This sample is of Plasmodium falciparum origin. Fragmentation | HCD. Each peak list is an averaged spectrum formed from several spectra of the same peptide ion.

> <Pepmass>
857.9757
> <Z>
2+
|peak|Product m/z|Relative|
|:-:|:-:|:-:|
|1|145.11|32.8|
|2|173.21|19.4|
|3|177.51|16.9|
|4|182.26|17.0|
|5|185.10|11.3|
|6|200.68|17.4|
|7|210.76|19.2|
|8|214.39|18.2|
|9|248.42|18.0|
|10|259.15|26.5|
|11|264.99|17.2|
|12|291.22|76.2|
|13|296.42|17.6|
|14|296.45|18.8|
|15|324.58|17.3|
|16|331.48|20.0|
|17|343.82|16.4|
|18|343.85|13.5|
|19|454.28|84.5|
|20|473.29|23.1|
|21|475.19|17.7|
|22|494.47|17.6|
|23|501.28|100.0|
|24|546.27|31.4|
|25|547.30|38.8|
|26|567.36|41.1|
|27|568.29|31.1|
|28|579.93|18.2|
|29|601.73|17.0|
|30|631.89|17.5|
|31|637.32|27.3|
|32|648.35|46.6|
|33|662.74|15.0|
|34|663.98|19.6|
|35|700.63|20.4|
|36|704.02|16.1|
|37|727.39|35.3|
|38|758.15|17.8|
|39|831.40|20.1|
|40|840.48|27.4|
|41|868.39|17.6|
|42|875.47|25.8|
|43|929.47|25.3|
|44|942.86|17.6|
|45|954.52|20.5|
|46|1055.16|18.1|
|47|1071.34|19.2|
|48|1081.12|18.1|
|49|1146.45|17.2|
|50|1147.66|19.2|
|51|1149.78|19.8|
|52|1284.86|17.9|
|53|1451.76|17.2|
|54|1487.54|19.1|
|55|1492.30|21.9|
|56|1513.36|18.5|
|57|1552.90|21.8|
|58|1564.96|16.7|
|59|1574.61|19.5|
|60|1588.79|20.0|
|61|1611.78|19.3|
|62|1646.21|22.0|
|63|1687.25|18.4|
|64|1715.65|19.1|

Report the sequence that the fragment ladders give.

Neutral mass 1713.937 Da (precursor m/z 857.9757, 2+).

y series, C-terminal end first, starting from the mass of water plus a proton (19.018):
y1 291.22: +272.20 = K(+144.10)
y2 454.28: +163.06 = Y
y3 567.36: +113.08 = L/I
y? 727.39: +160.03 = a gap consistent with C + G
y? 840.48: +113.09 = L/I
y? 954.52: +114.04 = N
Spacing between the final y ion and MH+: 760.42 = a gap, not read here

From a start of one proton (1.007), the b ions read from the N-terminal end:
b1 259.15: +258.14 = N with the terminal +144.10
b3 501.28: +242.13 = a gap consistent with E + L/I
b4 648.35: +147.07 = F
b6 875.47: +227.12 = a gap consistent with A + R, or L/I + N, or Q + V

The complement of y 954.52 lies 113.08 from b 648.35: L/I

From these steps alone: [+144.1021]-N[242.13 Da]FLNL[160.03 Da]LYK[+144.1021]. Leu and Ile weigh the same, so both are written L.

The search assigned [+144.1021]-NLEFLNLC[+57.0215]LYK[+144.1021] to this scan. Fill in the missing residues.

- LE: calculated 242.127, observed 242.13
- C[+57.0215]: calculated 160.031, observed 160.03
Whole peptide: calculated 1713.937 Da, measured 1713.937.

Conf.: 99%
Interpreted peaks: cleaved tag (145.11); b1 (259.15); y1 (291.22); y2 (454.28); a3 (473.29); b3 (501.28); y3 (567.36); b4 (648.35); y4 (727.39); y5 (840.48); b6 (875.47); y6 (954.52)